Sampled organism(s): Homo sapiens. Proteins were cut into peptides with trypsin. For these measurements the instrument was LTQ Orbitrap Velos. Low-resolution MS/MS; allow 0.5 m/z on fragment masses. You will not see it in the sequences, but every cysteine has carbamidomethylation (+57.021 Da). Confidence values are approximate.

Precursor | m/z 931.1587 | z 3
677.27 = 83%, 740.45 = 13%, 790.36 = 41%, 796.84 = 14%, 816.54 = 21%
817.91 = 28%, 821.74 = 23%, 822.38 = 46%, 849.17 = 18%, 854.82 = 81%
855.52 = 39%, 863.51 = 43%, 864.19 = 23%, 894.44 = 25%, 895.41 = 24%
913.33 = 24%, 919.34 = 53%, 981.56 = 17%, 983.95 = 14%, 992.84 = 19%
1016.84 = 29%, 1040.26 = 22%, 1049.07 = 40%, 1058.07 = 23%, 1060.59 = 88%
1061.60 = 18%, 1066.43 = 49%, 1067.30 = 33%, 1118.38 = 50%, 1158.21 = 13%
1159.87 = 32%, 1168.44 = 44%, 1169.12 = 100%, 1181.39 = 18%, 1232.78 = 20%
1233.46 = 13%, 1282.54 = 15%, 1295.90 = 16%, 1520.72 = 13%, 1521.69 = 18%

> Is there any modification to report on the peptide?
Modifications to report: none.

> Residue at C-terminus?
Lysine, symbol K.

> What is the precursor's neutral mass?
M = (m/z − 1.00728) × 3 = 2790.454 Da.

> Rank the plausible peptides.
EVVKTDSAATRIPELDFEIPAFSQK
Estimated confidence: 0.99

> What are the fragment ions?
677.27 is y6 | 740.45 is b14-H2O(2+) | 790.36 is y7 | 796.84 is b15-H2O(2+) | 817.91 is y14(2+) | 822.38 is y22(3+) | 863.51 is b16(2+) | 919.34 is y8 | 981.56 is y17(2+) | 1016.84 is y18(2+) | 1049.07 is b19-H2O(2+) | 1058.07 is b19(2+) | 1060.59 is y19(2+) | 1066.43 is y9 | 1067.30 is y9 M+1 | 1118.38 is y20(2+) | 1168.44 is y21(2+) | 1181.39 is y10 | 1232.78 is y22(2+) | 1282.54 is y23(2+) | 1520.72 is y13

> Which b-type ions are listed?
b16 and b19.

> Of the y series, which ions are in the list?
y6, y7, y8, y9, y10, y13, y14, y17, y18, y19, y20, y21, y22 and y23.

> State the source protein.
Zinc finger protein ZPR1 (ZPR1, O75312), residues 116 to 140.

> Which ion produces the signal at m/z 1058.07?
Assignment for m/z 1058.07: b19(2+), i.e. the first 19 residues (EVVKTDSAATRIPELDFEI), charge 2+.